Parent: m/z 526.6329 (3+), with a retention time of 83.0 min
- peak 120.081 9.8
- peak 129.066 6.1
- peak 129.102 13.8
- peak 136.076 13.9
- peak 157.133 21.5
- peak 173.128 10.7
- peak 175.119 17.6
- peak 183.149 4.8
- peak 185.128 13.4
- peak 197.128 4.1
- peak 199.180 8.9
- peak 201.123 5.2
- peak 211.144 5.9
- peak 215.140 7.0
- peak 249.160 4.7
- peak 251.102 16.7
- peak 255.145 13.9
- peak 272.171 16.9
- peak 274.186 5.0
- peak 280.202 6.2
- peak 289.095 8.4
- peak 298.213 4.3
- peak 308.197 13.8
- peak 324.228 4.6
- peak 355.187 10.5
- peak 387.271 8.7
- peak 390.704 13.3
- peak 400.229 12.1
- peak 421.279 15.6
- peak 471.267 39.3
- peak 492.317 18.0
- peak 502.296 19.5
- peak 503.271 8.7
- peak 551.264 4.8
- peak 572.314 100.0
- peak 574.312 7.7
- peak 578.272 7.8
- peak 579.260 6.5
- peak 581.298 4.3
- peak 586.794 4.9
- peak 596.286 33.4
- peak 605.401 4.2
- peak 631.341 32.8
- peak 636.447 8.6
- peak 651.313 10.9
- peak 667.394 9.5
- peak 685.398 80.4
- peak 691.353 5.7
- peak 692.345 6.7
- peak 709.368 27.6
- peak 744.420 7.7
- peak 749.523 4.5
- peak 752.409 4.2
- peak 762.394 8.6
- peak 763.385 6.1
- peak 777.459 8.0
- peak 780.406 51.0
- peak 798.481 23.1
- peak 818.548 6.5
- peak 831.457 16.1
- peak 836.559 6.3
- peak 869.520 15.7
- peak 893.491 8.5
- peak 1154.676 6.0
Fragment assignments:
157.133 → internal IA-CO
175.119 → y1+
183.149 → internal PL-CO
185.128 → internal IA
197.128 → internal LT-H2O
211.144 → internal PL
215.140 → internal LT
255.145 → y2-NH3+
272.171 → y2+
289.095 → b2+
298.213 → internal LIA
308.197 → internal PPL
324.228 → internal PLI
400.229 → y3+
421.279 → internal PPLI
471.267 → y4+
492.317 → internal PPLIA
572.314 → y5+
578.272 → b5-H2O+
579.260 → b5-NH3+
596.286 → b5+
605.401 → internal PPLIAI
685.398 → y6+
691.353 → b6-H2O+
692.345 → b6-NH3+
709.368 → b6+
752.409 → a7+
762.394 → b7-H2O+
763.385 → b7-NH3+
780.406 → b7+
798.481 → y7+
869.520 → y8+
893.491 → b8+
Interpretation: QC[Carbamidomethyl]PPLIAILTAQPR
Probability correct: 99%
Theoretical neutral mass: 1576.8759 Da
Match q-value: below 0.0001
Source protein: CLIP domain-containing serine protease (100114471, A0A7M6UD36)
Residues: 43-56
Taxon: Nasonia vitripennis
Neutral mass: 1576.877 Da

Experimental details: Sample species: Nasonia vitripennis. For digestion, trypsin was used. Mass spectrometer: Q Exactive HF.